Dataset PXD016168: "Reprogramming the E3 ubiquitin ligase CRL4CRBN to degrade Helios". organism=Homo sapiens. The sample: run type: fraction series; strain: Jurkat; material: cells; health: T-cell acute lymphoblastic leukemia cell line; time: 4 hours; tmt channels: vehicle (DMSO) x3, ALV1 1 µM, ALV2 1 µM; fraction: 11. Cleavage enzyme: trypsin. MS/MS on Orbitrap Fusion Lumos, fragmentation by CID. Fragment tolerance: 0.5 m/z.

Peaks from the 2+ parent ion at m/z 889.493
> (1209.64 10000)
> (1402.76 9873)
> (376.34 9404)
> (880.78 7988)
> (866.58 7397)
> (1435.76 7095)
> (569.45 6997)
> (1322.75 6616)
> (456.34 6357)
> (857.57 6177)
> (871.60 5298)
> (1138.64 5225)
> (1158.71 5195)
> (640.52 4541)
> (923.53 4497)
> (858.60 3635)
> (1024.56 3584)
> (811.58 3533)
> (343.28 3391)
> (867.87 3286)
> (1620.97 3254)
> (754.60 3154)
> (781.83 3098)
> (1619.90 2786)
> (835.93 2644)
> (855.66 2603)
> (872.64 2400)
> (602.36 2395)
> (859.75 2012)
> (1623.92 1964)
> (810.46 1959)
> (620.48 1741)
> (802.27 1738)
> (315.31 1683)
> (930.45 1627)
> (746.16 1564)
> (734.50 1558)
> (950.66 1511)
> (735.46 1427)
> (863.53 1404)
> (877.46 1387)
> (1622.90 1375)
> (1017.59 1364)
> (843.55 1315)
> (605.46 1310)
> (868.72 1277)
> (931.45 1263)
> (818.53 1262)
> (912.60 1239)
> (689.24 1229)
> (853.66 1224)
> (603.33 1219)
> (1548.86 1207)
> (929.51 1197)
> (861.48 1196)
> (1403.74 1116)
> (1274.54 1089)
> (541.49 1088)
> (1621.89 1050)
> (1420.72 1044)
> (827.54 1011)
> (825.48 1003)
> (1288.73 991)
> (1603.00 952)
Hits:
#1 [+229.1629]-ILIANTGMDT[+27.9949]DK[+229.1629] (confidence 90%)
Molecular formula: C71[13C]8H134N16[15N]2O25S; Calculated mass: 1776.9697 Da; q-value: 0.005; From protein: T-complex protein 1 subunit beta (CCT2, P78371); Location: 237-248; Protein's organism: Homo sapiens; Neutral mass: 1776.971 Da; Residues the ladder does not order: T10-D11
Interpreted peaks:
315.31 → a1
343.28 → b1
376.34 → y1
456.34 → b2
541.49 → a3
569.45 → b3
602.36 → y3-H2O
603.33 → y3-H2O M+1
605.46 → y9++
620.48 → y3
640.52 → b4
735.46 → y4
754.60 → b5
855.66 → b6
866.58 → y5
880.78 → parent-H2O++
912.60 → b7
923.53 → y6
1024.56 → y7
1138.64 → y8
1158.71 → b9
1209.64 → y9
1322.75 → y10
1402.76 → b11
1403.74 → b11 M+1
1435.76 → y11